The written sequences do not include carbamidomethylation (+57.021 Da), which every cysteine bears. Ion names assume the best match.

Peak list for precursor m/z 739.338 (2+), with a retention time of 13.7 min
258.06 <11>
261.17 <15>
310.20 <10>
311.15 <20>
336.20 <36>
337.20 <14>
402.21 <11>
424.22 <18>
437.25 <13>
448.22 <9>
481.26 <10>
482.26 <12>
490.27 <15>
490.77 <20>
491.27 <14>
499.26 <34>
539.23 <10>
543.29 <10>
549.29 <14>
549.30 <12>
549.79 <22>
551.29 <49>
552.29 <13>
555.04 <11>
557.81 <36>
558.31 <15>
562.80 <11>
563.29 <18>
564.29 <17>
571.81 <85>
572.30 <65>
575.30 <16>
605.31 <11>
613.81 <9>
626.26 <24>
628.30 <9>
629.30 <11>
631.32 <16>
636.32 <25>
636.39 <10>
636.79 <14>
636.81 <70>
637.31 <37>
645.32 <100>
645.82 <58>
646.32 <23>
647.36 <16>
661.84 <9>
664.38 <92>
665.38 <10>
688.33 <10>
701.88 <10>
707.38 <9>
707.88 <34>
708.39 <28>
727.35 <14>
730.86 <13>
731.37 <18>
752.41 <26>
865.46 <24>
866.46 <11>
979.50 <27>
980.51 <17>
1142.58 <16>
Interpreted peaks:
ion	m/z
b11++	645.32
b6	664.38
b10++	571.81
b5	551.29
y3	336.20
y4	499.26
b9	979.50
b8	865.46
b9 isotope	980.51
b10	1142.58
y6	727.35
b4	437.25
b5 isotope	552.29
b8 isotope	866.46
b6 isotope	665.38
y4-H2O	481.26
b12++ or y12-H2O++	701.88
Proposed peptides:
1) GHLENISNNYM(+15.99)IG, probability 99%
Modified residues: oxidation on M11; Elemental formula: C62H96N18O22S; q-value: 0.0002; From protein: Aconitate hydratase, mitochondrial (ACO1, P19414); Protein positions: 605-617; Taxon: Saccharomyces cerevisiae; Precursor neutral mass: 1476.661 Da; Peptide ends: one end was not made by the enzyme; Residues whose order the peaks leave open: G1-E4, I12-G13

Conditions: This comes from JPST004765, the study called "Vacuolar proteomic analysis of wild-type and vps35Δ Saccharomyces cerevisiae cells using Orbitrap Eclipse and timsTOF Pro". The analysed material came from Saccharomyces cerevisiae. Vacuoles isolated from stationary-phase yeast cells; label-free LC-MS/MS acquired on Orbitrap Eclipse and timsTOF Pro for cross-validation. The proteins underwent trypsin digestion. Low-resolution MS/MS; allow 0.5 m/z on fragment masses.